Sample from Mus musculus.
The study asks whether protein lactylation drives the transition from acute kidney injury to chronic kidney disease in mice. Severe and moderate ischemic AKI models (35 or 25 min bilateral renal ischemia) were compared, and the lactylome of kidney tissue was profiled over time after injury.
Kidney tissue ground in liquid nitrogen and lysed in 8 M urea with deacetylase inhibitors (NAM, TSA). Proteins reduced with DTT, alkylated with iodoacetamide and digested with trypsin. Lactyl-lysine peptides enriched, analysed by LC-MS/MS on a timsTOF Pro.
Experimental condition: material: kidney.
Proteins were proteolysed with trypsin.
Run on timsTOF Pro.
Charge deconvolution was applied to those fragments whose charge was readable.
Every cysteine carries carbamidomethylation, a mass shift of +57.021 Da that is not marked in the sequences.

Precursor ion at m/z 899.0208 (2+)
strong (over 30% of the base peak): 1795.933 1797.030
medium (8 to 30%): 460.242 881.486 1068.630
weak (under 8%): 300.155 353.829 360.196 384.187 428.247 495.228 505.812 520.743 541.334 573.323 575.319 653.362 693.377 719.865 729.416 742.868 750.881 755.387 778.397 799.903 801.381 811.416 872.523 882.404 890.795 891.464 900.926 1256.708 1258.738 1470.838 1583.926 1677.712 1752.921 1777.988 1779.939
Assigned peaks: 460.242 is y4, 573.323 is y5 +L, 1068.630 is y10, 1256.708 is y12 +ST, 1470.838 is y13 +K(hib), 1583.926 is y14 +I, 541.334 is b5, 729.416 is b7 +ST, 428.247 is y8-NH3²⁺, 1797.030 is p
Suggested sequence: GVGIK(hib)STPVTVVLPDTK
Reliability: 40%
Other candidates: something else (prob. 60%)
Precursor neutral mass: 1796.027 Da